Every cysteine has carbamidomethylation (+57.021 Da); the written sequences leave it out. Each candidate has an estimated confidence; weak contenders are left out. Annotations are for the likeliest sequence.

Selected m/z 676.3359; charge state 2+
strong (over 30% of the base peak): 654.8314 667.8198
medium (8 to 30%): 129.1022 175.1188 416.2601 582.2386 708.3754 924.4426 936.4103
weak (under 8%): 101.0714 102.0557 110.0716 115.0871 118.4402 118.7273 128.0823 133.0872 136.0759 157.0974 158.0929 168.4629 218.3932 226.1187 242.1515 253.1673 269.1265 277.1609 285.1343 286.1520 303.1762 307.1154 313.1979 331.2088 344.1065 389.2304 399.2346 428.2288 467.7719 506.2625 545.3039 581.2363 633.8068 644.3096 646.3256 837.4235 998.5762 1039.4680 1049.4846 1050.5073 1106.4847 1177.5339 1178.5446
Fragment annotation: 175.12: y1 +R, 303.18: y2 +Q, 416.26: y3 +I, 545.30: y4 +E, 708.38: y5 +Y, 837.42: y6 +E, 924.44: y7 +S, 1039.47: y8 +D, 157.10: b1 +[Carbamyl]-I, 313.20: b2 +R, 428.23: b3 +D, 644.31: b5 +SE, 936.41: b7 +YE, 1049.48: b8 +I, 1177.53: b9 +Q, 158.09: y1-NH3, 286.15: y2-NH3, 399.23: y3-NH3, 1178.54: y9-NH3, 129.10: a1, 667.82: parent-NH3++, 242.15: int(IQ), 101.07: Imm-Q, 102.06: Imm-E, 136.08: Imm-Y
ID: [Carbamyl]-IRDSEYEIQR, 0.99
Modified residues: carbamylation on the N-terminus | Formula: C56H90N18O21 | Theoretical neutral mass: 1350.6528 Da | Error: +3.3 ppm | Cleavages seen: 9 of 9 | Source protein: Centromere protein C (CENPC, Q03188) | Residues: 247-256 | Taxon: Homo sapiens | Precursor neutral mass: 1350.657 Da | Stretches of unproven order: none

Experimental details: The sample was sourced from Homo sapiens. Protein cleavage by trypsin. Fragmented by HCD.